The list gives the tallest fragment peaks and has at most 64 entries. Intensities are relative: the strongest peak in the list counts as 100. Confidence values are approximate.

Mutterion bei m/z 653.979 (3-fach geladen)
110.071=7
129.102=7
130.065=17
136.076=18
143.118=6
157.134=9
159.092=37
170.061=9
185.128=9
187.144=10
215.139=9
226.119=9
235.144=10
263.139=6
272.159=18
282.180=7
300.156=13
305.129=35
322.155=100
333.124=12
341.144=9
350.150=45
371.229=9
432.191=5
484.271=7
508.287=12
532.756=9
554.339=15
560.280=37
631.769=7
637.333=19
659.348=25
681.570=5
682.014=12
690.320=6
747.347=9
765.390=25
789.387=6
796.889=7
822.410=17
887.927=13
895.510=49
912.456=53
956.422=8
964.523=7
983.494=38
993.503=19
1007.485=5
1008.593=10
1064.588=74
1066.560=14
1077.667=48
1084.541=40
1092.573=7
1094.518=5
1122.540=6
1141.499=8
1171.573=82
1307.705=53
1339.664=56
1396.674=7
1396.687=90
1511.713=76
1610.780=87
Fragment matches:
185.128 y1
272.159 y2
371.229 y3
508.287 y4
637.333 y5
765.390 y6
912.456 y7
983.494 y8
1084.541 y9
1171.573 y10
1339.664 y12
1396.687 y13
1511.713 y14
1610.780 y15
350.150 b2
796.889 y15-H2O++
322.155 a2
226.119 int. GPA
235.144 int. YV-CO
263.139 int. YV
341.144 int. DGPA
110.071 imm. H
136.076 imm. Y
159.092 imm. W
Suggested sequence: WYVDGPASTAFQEHVSR(+10.01), probability 0.99
Molecular formula: C82[13C]6H124N20[15N]4O27
Intensity explained: 58%
Cleavages seen: 14 of 16
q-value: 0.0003
Protein match: Lanosterol synthase (LSS, P48449)
Location: 348-364
Precursor neutral mass: 1958.915 Da
Residues the ladder does not order: W1-Y2, P6-A7

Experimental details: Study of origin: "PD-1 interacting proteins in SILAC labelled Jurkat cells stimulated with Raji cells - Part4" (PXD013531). The analysed material came from Homo sapiens. Proteolysis was carried out with trypsin. Recorded on Orbitrap Fusion Lumos. The software merged each recognised isotope cluster into one peak at charge 1.